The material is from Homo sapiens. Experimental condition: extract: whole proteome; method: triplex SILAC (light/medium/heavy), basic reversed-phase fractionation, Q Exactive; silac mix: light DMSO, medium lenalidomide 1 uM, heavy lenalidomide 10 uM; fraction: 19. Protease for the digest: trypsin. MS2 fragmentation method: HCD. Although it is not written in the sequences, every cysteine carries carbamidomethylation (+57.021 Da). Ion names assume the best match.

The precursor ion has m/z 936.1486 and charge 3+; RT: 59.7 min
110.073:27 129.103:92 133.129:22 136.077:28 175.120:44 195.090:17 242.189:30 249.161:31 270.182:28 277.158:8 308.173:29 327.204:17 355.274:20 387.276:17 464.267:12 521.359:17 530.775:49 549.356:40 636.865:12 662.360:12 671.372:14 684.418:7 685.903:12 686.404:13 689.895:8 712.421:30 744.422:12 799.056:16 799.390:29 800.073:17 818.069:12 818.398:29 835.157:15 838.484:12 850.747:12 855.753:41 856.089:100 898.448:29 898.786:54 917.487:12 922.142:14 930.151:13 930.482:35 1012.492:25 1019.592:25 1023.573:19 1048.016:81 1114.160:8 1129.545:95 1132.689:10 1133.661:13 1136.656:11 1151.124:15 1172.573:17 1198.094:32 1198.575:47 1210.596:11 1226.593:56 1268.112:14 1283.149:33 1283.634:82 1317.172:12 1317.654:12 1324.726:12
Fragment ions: {"y1 +R": 175.120, "y3 +LV": 387.276, "y6 +PME": 744.422, "y8++ +RC": 530.775, "y16++": 1012.492, "y17++ +A": 1048.016, "y18++ +Y": 1129.545, "y19++ +H": 1198.094, "y20++ +G": 1226.593, "y21++ +L": 1283.149, "y21+++": 855.753, "b2 +IK": 242.189, "b3 +L": 355.274, "b5 +GH": 549.356, "b6 +Y": 712.421, "b20++": 1210.596, "a5": 521.359, "parent-H2O+++": 930.151, "parent-NH3+++": 930.482, "LGH internal": 308.173, "H immonium": 110.073, "Y immonium": 136.077, "y21+++ iso1": 856.089}
Best candidate: IKLGHYATQLQNTYDRCPMELVR
Reliability: 0.90
Modified residues: only the fixed ones
Precursor error: +6.6 ppm
Matched intensity: 50%
Protein: Signal transducer and activator of transcription 5B (STAT5B, P51692)
Protein positions: 85-107
Protein's organism: Homo sapiens
Observed mass: 2805.424 Da
Order taken from the database: I1-K2, T8-D15, R16-C17, P18-E20, L21-V22